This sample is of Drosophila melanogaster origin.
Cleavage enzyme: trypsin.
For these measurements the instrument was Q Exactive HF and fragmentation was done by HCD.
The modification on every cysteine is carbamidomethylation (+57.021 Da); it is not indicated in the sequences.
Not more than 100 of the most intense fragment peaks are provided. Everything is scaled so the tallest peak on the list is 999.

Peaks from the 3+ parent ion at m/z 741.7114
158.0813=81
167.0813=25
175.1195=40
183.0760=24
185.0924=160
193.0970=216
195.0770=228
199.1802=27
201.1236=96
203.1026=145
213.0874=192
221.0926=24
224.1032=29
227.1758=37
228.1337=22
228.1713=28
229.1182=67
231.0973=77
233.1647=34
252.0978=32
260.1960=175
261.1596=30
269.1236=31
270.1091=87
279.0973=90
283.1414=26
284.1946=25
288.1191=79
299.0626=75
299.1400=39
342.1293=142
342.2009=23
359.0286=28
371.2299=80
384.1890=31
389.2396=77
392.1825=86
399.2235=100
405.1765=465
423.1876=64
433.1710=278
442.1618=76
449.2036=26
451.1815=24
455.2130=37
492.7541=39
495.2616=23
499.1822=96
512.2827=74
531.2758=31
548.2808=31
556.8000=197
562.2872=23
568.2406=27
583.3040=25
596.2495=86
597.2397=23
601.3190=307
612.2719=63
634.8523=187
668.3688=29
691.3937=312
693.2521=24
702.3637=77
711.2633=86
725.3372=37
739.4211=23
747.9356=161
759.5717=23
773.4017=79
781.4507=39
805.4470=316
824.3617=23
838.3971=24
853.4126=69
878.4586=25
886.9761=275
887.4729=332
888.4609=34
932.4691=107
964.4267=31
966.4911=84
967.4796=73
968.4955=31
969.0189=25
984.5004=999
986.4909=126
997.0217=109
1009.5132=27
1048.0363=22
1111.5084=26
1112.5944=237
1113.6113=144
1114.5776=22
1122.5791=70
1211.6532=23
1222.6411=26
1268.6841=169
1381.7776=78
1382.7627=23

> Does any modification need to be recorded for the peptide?
No modifications to list.

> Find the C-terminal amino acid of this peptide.
Lysine (K).

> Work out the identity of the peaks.
260.20 → y2
389.24 → y3
601.32 → y5
702.36 → y6
773.40 → y7
984.50 → y9
492.75 → y9^2
1112.59 → y10
556.80 → y10^2
1211.65 → y11
1268.68 → y12
634.85 → y12^2
1381.78 → y13
691.39 → y13^2
747.94 → y14^2
805.45 → y15^2
886.98 → y16^2
968.50 → y17^2
997.02 → y18^2
231.10 → b2
288.12 → b3
451.18 → b4
371.23 → y3-H2O
583.30 → y5-H2O
966.49 → y9-H2O
967.48 → y9-NH3
548.28 → y10-NH3^2
739.42 → y14-NH3^2
878.46 → y16-NH3^2
213.09 → b2-H2O
270.11 → b3-H2O
433.17 → b4-H2O
711.26 → b6-H2O
203.10 → a2
423.19 → a4
193.10 → int. GY-CO
199.18 → int. IL-CO
201.12 → int. DI-CO
221.09 → int. GY
227.18 → int. IL
228.17 → int. VK
229.12 → int. DI
279.10 → int. YD
283.14 → int. PNA
284.19 → int. ILG
342.13 → int. PDE
342.20 → int. DIL
384.19 → int. PNAT
392.18 → int. YDI
399.22 → int. DILG
442.16 → int. YYD
455.21 → int. PDEL
499.18 → int. GYYD
887.47 → y16^2 iso1

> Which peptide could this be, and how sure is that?
ETGYYDILGVKPNATPDELK (high)

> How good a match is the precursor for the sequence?
Compared with the calculated m/z (741.7108), the error amounts to +0.8 ppm.

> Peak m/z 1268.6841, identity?
mz=1268.6841; ion=y12; description=the last 12 residues (GVKPNATPDELK), charge 1+

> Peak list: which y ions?
y2, y3, y5, y6, y7, y9, y10, y11, y12, y13, y14, y15, y16, y17 and y18.